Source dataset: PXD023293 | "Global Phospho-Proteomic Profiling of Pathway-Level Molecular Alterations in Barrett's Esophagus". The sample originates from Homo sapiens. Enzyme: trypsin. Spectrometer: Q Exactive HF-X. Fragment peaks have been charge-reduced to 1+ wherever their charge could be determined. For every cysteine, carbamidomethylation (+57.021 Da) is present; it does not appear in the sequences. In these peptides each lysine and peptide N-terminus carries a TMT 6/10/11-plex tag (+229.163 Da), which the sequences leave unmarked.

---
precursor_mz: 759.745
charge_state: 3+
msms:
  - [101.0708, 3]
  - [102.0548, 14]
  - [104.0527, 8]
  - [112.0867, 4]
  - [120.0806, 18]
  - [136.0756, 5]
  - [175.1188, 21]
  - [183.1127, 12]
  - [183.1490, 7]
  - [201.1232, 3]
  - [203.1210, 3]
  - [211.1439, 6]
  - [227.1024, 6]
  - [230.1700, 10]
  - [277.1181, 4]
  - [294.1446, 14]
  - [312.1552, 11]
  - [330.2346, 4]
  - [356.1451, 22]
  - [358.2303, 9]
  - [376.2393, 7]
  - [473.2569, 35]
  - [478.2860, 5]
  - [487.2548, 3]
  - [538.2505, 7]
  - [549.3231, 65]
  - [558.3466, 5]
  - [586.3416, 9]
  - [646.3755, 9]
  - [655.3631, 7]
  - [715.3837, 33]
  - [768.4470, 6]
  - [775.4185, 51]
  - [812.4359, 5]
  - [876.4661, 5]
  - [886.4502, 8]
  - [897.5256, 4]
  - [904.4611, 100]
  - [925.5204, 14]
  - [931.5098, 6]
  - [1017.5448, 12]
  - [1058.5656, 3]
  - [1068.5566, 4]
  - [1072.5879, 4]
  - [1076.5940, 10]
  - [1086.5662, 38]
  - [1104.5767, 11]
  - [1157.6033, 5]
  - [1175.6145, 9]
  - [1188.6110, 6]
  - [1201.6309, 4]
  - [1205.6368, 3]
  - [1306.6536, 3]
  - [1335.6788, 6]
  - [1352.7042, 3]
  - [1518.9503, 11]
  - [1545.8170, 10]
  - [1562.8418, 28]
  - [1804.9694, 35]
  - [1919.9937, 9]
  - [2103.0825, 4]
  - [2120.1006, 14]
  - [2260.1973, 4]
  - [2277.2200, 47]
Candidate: QN[+0.9840]LEPLFEQYINNLRR
Reliability: high
PTMs: deamidation on N2 | Elemental formula: C99[13C]4H162N27[15N]O30 | Theoretical neutral mass: 2276.2116 Da | Intensity explained: 44% | Backbone bonds with an ion: 10 of 15 | Observed mass: 2276.213 Da
Assigned peaks: imm(Q) 101.0708 | imm(E) 102.0548 | imm(R-NH3) 112.0867 | imm(F) 120.0806 | imm(Y) 136.0756 | y1 175.1188 | intact tag 230.1700 | a1 330.2346 | b1 358.2303 | b2 473.2569 | EPLF internal 487.2548 | y4 558.3466 | b3 586.3416 | y5-NH3 655.3631 | b4 715.3837 | y6-NH3 768.4470 | b5 812.4359 | a6 897.5256 | b6 925.5204 | y7-NH3 931.5098 | b7 1072.5879 | y8 1076.5940 | y9-NH3 1188.6110 | b8 1201.6309 | y9 1205.6368 | y10-NH3 1335.6788 | y10 1352.7042 | y12-NH3 1545.8170 | y12 1562.8418 | y14 1804.9694 | y15 1919.9937 | prec 2277.2200